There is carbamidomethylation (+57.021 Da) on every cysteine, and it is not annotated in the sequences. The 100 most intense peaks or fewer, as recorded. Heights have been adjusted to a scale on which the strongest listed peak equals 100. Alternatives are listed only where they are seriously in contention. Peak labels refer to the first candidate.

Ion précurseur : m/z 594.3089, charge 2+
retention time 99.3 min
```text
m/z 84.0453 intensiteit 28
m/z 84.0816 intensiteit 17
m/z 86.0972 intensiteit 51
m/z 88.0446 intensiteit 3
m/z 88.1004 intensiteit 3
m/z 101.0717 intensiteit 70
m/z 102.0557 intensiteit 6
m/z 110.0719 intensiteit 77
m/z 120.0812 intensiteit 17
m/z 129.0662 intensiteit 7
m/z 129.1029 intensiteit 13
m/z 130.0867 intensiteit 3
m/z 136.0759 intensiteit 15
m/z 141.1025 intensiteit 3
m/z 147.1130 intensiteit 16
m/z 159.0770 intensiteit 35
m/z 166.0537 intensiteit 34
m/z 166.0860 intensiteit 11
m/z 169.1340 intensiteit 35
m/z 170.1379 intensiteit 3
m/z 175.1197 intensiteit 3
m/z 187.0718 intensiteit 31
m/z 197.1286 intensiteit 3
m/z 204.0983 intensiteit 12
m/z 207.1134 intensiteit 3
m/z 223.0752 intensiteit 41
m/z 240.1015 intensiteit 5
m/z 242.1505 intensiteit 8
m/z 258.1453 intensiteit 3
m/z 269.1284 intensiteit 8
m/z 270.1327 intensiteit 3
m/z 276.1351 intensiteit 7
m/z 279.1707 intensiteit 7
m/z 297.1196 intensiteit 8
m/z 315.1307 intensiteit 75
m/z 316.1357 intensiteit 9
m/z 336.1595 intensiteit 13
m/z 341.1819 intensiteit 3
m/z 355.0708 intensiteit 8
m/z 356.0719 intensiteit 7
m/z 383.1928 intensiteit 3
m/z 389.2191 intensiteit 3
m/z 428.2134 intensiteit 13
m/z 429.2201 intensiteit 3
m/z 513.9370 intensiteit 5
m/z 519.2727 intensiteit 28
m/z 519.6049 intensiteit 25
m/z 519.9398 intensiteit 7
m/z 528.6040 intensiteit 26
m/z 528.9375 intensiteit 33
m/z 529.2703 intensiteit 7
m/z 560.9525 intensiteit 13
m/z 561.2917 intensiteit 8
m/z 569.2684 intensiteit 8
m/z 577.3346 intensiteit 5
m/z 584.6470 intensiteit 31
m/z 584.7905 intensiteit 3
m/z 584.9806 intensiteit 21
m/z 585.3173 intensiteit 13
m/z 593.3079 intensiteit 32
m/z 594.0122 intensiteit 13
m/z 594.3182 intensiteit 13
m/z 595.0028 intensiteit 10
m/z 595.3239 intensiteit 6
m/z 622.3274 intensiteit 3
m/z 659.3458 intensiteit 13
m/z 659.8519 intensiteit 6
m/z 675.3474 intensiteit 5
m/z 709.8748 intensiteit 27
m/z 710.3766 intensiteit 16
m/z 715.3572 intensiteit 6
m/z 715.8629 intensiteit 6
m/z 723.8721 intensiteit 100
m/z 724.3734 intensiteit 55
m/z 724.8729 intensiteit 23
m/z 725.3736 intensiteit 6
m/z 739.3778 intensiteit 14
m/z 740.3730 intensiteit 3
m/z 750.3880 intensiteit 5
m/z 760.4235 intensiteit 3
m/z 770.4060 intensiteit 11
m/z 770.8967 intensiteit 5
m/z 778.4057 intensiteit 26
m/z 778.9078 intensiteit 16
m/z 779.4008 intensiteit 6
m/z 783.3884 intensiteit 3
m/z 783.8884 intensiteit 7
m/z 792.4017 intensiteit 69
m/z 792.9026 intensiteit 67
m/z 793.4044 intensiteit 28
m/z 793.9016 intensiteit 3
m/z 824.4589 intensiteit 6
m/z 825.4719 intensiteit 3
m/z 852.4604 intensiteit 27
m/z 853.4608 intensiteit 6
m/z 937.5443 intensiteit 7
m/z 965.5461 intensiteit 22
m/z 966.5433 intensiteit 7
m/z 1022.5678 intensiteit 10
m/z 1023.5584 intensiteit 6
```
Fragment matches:
84.05 imm. E-18
86.10 imm. L/I
102.06 imm. E
159.08 y2-64
166.05 y1
223.08 y2
276.14 b5-18(2+)
336.16 y3
569.27 b5
739.38 b7
852.46 b8
853.46 b8+i
937.54 a9
965.55 b9
966.54 b9+i
1022.57 b10
Peptide candidates: {"AERPDGLILGM[Oxidation]": "99%"}
Theoretical neutral mass: 1186.6016 Da; Mass error: +1.4 ppm; Intensity explained: 19%; Protein: Carbamoyl-phosphate synthase [ammonia], mitochondrial (Cps1, Q8C196)

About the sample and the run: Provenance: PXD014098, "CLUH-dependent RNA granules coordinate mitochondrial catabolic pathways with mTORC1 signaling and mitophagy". The sample analysed here came from Mus musculus. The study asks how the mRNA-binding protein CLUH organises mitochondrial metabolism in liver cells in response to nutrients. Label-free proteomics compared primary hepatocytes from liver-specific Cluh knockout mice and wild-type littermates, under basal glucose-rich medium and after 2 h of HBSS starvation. Recorded for this sample: material: primary hepatocytes; genotype: liver-specific Cluh knockout. The peptides result from digestion with trypsin. Instrument and fragmentation method: Q Exactive, HCD.